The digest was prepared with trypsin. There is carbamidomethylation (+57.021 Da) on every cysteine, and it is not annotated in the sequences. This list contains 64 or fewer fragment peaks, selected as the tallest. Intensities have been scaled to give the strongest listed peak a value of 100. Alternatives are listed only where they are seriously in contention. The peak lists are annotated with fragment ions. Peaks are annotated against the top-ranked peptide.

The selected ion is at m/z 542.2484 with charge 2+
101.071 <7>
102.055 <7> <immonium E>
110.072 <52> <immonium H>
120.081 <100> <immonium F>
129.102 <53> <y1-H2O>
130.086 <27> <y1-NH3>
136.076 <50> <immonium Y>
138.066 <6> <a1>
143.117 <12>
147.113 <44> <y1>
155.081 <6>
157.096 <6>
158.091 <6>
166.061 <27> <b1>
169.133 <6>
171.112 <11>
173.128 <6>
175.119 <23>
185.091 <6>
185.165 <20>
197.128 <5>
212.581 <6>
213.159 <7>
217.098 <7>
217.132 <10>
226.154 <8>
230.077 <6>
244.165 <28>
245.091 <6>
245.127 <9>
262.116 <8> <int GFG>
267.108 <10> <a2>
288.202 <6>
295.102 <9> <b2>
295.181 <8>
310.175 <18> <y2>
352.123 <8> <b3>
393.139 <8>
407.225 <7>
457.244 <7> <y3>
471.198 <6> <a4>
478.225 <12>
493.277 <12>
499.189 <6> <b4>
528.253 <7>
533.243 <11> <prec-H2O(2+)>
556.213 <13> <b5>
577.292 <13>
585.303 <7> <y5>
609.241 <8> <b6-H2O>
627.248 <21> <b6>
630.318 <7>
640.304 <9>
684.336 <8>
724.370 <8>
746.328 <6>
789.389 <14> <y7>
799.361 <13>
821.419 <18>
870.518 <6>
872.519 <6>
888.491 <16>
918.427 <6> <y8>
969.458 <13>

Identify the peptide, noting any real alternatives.
(fo)-HEGFGAFYK
P(correct): 0.90
Runners-up: none close

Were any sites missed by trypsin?
No site was missed.

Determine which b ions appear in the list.
b1, b2, b3, b4, b5 and b6.

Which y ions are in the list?
y1, y2, y3, y5, y7 and y8.

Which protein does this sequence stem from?
Mitochondrial adenyl nucleotide antiporter SLC25A24 (Slc25a24, Q8BMD8), residues 335 to 343.